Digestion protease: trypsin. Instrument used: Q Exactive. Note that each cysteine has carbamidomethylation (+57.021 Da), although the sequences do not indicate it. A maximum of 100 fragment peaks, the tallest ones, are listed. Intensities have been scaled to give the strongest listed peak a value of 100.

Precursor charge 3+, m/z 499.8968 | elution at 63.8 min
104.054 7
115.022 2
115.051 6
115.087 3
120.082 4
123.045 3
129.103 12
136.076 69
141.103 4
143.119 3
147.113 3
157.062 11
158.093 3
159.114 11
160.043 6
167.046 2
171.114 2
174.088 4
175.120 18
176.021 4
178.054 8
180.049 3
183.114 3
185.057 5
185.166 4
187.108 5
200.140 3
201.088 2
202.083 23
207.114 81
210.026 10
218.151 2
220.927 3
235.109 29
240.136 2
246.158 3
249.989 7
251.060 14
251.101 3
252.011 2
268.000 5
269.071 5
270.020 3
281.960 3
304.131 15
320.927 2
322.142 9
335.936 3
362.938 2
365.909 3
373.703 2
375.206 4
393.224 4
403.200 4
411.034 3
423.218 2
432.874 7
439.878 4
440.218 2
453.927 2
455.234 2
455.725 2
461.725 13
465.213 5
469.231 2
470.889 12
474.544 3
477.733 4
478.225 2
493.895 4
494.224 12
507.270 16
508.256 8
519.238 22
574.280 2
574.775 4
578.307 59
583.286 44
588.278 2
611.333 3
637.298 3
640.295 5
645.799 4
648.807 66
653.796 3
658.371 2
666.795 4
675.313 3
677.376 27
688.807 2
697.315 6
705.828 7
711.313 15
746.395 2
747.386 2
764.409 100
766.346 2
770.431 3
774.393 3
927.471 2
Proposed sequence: SNMKDREEGFER (0.99)
Error: +0.5 ppm
Matched intensity: 29%
Backbone bonds with an ion: 9 of 11
Peak annotations: immonium M (104.054), immonium F (120.082), y1-17 (158.093), a2 (174.088), y1 (175.120), b2-17 (185.057), b2 (202.083), y10^3+ (432.874), y7^2+ (461.725), y11^3+ (470.889), precursor-18^3+ (493.895), precursor-17^3+ (494.224), y4 (508.256), y8^2+ (519.238), y9-18^2+ (574.280), y9-17^2+ (574.775), y9^2+ (583.286), y5 (637.298), y10-17^2+ (640.295), y10^2+ (648.807), y11-17^2+ (697.315), y11^2+ (705.828), y6 (766.346)